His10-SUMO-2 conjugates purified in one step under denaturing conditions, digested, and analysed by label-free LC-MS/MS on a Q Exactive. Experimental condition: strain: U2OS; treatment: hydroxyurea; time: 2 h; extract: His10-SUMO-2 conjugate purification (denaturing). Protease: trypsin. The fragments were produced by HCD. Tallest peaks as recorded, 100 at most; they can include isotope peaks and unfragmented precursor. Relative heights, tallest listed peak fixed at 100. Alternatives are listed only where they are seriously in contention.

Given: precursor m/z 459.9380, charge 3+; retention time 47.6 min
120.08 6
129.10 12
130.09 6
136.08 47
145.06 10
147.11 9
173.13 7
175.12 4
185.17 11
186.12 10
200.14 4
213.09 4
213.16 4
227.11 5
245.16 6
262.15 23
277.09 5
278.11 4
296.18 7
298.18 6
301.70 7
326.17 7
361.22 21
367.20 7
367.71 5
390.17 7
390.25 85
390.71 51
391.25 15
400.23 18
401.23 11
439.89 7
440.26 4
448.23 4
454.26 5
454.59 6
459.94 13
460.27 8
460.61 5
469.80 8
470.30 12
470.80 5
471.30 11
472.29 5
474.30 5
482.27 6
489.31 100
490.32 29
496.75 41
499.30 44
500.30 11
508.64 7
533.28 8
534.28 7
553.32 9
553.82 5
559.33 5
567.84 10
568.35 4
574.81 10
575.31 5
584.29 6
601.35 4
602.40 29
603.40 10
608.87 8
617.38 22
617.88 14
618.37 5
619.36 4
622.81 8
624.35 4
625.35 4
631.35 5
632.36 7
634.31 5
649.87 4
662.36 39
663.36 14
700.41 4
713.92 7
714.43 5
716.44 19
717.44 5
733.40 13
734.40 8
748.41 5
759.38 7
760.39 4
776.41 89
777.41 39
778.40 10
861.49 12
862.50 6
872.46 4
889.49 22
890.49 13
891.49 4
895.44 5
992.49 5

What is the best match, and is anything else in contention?
[Carbamyl]-TVRVYNLVSRK (99%)

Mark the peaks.
147.11 [y1 +K], 390.25 [y3 +SR], 489.31 [y4 +V], 245.16 [y4²⁺], 602.40 [y5 +L], 301.70 [y5²⁺], 716.44 [y6 +N], 567.84 [y9²⁺ +RVY], 617.38 [y10²⁺ +V], 145.06 [b1 +[Carbamyl]-T], 400.23 [b3 +VR], 499.30 [b4 +V], 662.36 [b5 +Y], 776.41 [b6 +N], 889.49 [b7 +L], 129.10 [y1-H2O], 130.09 [y1-NH3], 471.30 [y4-H2O], 472.29 [y4-NH3], 861.49 [y7-H2O], 559.33 [y9-NH3²⁺], 482.27 [b4-NH3], 759.38 [b6-NH3], 872.46 [b7-NH3], 748.41 [a6], 454.26 [p-NH3³⁺], 459.94 [p³⁺], 185.17 [int LV-CO], 213.16 [int LV], 278.11 [int YN], 533.28 [int RVYN], 136.08 [immonium Y], 391.25 [y3 iso1], 401.23 [b3 iso1], 454.59 [p-NH3³⁺ iso1], 460.27 [p³⁺ iso1], 460.61 [p³⁺ iso2], 490.32 [y4 iso1], 500.30 [b4 iso1], 603.40 [y5 iso1], 617.88 [y10²⁺ iso1], 663.36 [b5 iso1], 717.44 [y6 iso1], 760.39 [b6-NH3 iso1], 777.41 [b6 iso1], 862.50 [y7-H2O iso1]

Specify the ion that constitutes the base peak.
m/z 489.31 is identified as y4, representing the last 4 residues (VSRK), charge 1+.